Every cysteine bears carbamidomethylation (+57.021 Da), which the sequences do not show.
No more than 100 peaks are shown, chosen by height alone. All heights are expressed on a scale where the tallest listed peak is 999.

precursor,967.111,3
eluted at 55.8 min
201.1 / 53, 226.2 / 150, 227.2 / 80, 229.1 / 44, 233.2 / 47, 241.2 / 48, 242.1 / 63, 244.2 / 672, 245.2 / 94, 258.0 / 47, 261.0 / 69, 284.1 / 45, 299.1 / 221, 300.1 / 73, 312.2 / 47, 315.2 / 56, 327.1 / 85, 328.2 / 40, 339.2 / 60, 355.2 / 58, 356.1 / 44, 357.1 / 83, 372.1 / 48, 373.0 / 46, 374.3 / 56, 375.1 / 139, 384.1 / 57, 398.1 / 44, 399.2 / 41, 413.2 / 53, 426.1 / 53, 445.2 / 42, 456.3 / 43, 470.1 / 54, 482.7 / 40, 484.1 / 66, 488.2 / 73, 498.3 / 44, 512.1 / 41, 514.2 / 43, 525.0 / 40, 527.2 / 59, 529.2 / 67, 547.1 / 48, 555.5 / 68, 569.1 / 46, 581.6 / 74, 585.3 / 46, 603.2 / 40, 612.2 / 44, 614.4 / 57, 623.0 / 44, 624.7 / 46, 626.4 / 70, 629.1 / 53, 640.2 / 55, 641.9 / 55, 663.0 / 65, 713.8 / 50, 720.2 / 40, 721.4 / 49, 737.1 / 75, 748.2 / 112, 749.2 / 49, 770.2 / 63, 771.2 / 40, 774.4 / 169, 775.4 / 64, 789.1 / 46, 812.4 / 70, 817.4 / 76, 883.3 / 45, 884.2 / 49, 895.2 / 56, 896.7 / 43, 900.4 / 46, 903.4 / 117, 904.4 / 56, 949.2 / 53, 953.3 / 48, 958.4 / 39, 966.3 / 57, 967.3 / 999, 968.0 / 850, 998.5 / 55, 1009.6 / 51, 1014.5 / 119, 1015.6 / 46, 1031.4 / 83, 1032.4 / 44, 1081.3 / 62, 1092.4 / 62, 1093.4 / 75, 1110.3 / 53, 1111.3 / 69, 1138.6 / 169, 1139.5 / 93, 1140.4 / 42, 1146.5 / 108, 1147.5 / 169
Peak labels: 226.2: y2-H2O+, 244.2: y2+, 299.1: a2+, 327.1: b2+, 357.1: y3-H2O+, 375.1: y3+, 384.1: b3+, 488.2: y4+, 585.3: y5-H2O+, 663.0: b10++, 748.2: b6+, 749.2: b6+ M+1, 774.4: y7+, 775.4: y7+ M+1, 903.4: y8+, 904.4: y8+ M+1, 1031.4: y9+, 1032.4: y9+ M+1, 1138.6: b9+, 1139.5: b9+ M+1, 1146.5: y10+
Call: YYGLNHFGWWTSIQDQEGNDLMPK (99%)
Modified residues: none
Formula: C133H183N33O39S
Share of listed intensity explained: 30%
Backbone bonds with an ion: 12 of 23
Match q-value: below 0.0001
Protein match: Maltose-6'-phosphate glucosidase (glvA, P54716)
Location: 197-220

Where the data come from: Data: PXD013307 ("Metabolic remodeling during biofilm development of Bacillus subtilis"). Organism: Bacillus subtilis subsp. subtilis NCIB 3610 = ATCC 6051 = DSM 10. Conditions of this sample: strain: NCIB 3610; material: pellicle biofilm cells; time: 28 h. Protein cleavage by trypsin. Precursor fragmentation: HCD. Expect fragment mass errors of up to 0.5 m/z.